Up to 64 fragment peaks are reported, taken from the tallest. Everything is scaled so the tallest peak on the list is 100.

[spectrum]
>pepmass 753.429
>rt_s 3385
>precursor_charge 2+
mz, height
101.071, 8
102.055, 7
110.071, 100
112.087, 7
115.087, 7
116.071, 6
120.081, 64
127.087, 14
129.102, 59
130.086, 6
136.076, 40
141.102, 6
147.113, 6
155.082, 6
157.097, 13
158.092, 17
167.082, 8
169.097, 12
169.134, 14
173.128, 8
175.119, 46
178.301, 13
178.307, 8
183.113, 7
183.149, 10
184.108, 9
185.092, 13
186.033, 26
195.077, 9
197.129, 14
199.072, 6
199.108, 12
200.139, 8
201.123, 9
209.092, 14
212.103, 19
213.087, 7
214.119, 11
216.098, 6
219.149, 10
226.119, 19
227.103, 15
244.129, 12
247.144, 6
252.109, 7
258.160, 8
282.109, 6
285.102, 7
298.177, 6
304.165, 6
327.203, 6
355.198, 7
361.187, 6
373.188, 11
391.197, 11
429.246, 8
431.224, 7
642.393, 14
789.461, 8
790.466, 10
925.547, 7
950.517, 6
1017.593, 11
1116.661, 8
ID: DKFVNLFPVTGLR 90%
PTMs: none | Theoretical neutral mass: 1504.8402 Da | Share of listed intensity explained: 30% | Species: Scylla paramamosain | Residues whose order the peaks leave open: D1-K2, V4-L6, P8-L12
Fragment assignments: 112.087: Imm-R-NH3 | 120.081: Imm-F | 158.092: y1-NH3 | 175.119: y1 | 226.119: b2-H2O | 227.103: b2-NH3 | 244.129: b2 | 298.177: PVT internal | 327.203: VNL internal | 355.198: PVTG internal | 361.187: FVN internal | 373.188: b3-H2O | 391.197: b3 | 429.246: y4-NH3 | 642.393: y6 | 789.461: y7

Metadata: The sample analysed here came from Scylla paramamosain. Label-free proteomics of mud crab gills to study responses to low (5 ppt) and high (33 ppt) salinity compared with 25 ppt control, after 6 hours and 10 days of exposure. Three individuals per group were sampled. Proteolytic enzyme: trypsin. Data were collected with HCD fragmentation on Orbitrap Fusion Lumos.